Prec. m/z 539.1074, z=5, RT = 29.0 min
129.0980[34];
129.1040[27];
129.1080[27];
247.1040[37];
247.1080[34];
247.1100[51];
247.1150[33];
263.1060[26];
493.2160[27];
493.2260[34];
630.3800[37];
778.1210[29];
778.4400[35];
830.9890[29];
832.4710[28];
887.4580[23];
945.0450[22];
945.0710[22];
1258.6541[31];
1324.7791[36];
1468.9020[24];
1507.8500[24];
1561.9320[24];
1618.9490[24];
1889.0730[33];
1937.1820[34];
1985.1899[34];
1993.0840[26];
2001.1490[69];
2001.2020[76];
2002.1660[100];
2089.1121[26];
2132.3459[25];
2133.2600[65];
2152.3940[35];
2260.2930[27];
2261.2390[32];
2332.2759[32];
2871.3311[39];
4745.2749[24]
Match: LPKPPKPVSKMRM(ox)ATPLLMQALPM [45%] or LPKPPKPVSKM(ox)RMATPLLMQALPM [40%]
The fragments leave the site open.
Source protein: HLA class II histocompatibility antigen gamma chain (CD74, P04233) | Protein positions: 97-120 | Species: Homo sapiens
Peak identities for the leading candidate:
129.0980[34] "?";
129.1040[27] "?";
129.1080[27] "?";
247.1040[37] "?";
247.1080[34] "?";
247.1100[51] "y(2)";
247.1150[33] "?";
263.1060[26] "?";
493.2160[27] "?";
493.2260[34] "?";
630.3800[37] "b(17)^3+";
778.1210[29] "b(21)^3+";
778.4400[35] "?";
830.9890[29] "b(15)-H2O^2+";
832.4710[28] "?";
887.4580[23] "?";
945.0450[22] "b(17)^2+";
945.0710[22] "?";
1258.6541[31] "?";
1324.7791[36] "?";
1468.9020[24] "?";
1507.8500[24] "?";
1561.9320[24] "?";
1618.9490[24] "?";
1889.0730[33] "b(17)";
1937.1820[34] "?";
1985.1899[34] "b(18)-NH3";
1993.0840[26] "?";
2001.1490[69] "?";
2001.2020[76] "?";
2002.1660[100] "b(18)";
2089.1121[26] "?";
2132.3459[25] "?";
2133.2600[65] "b(19)";
2152.3940[35] "?";
2260.2930[27] "?";
2261.2390[32] "b(20)";
2332.2759[32] "b(21)";
2871.3311[39] "?";
4745.2749[24] "?"

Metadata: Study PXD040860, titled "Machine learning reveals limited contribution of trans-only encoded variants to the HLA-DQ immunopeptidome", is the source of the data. The origin of the sample is Homo sapiens. Take into account that no protease digestion was applied to these peptides. The instrument used was TripleTOF 5600.